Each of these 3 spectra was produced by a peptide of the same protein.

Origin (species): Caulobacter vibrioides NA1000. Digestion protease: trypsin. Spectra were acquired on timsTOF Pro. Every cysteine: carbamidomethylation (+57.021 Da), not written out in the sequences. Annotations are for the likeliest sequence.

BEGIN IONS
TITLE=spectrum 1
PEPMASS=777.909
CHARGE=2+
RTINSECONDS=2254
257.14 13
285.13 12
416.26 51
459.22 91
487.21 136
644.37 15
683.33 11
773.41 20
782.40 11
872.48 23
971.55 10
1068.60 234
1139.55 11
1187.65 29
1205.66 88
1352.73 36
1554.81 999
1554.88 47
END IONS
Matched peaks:
| m/z | ion |
|---|---|
| 416.26 | y4 |
| 644.37 | y6 +ID |
| 773.41 | y7 +E |
| 872.48 | y8 +V |
| 971.55 | y9 +V |
| 1068.60 | y10 +P |
| 1205.66 | y11 +H |
| 1352.73 | y12 +F |
| 487.21 | b4 |
| 683.33 | b6 +PV |
| 782.40 | b7 +V |
| 1139.55 | b10 +EID |
| 1187.65 | y11-H2O |
| 459.22 | a4 |
| 1554.81 | p |
Call: AMFHPVVEIDGIAR
Conf.: 0.99

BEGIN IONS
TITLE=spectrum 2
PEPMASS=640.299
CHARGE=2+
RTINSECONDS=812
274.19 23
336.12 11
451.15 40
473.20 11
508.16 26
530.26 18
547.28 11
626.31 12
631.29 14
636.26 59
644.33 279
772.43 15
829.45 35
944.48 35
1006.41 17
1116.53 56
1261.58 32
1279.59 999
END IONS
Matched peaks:
| m/z | ion |
|---|---|
| 274.19 | y2 +VR |
| 547.28 | y5 +SGE |
| 644.33 | y6 +P |
| 772.43 | y7 +K |
| 829.45 | y8 +G |
| 944.48 | y9 +D |
| 530.26 | y10++ +D |
| 1116.53 | y11 +G |
| 336.12 | b3 +YGD |
| 451.15 | b4 +D |
| 508.16 | b5 +G |
| 636.26 | b6 +K |
| 1006.41 | b10 |
| 631.29 | p-H2O++ |
| 1279.59 | p |
Call: YGDDGKPSGEVR
Conf.: 0.99

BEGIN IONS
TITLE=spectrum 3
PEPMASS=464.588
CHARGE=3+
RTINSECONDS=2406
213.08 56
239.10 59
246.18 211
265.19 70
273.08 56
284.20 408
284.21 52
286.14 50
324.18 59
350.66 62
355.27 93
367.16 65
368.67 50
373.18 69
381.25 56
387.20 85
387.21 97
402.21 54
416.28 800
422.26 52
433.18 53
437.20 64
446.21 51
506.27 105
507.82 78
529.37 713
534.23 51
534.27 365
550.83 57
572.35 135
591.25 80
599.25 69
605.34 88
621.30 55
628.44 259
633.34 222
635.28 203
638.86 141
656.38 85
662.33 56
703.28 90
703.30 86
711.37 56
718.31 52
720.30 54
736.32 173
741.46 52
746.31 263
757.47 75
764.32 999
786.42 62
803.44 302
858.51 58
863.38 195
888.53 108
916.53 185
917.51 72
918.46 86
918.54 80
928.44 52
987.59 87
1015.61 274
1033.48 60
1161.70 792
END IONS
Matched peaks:
| m/z | ion |
|---|---|
| 246.18 | y2 +VK |
| 416.28 | y4 +GL |
| 529.37 | y5 +L |
| 265.19 | y5++ |
| 628.44 | y6 +V |
| 757.47 | y7 +E |
| 858.51 | y8 +T |
| 507.82 | y9++ +R |
| 1161.70 | y10 +F |
| 638.86 | y11++ +D |
| 534.23 | b4 |
| 635.28 | b5 +T |
| 764.32 | b6 +E |
| 863.38 | b7 +V |
| 1033.48 | b9 +LG |
| 572.35 | y10-H2O++ |
| 746.31 | b6-H2O |
| 736.32 | a6 |
| 284.20 | internal LGL |
| 387.20 | internal RTE |
| 534.27 | internal FRTE |
Call: DDFRTEVLGLVK
Conf.: 0.99

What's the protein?
NAD-specific glutamate dehydrogenase GdhZ (gdhZ, A0A0H3C571).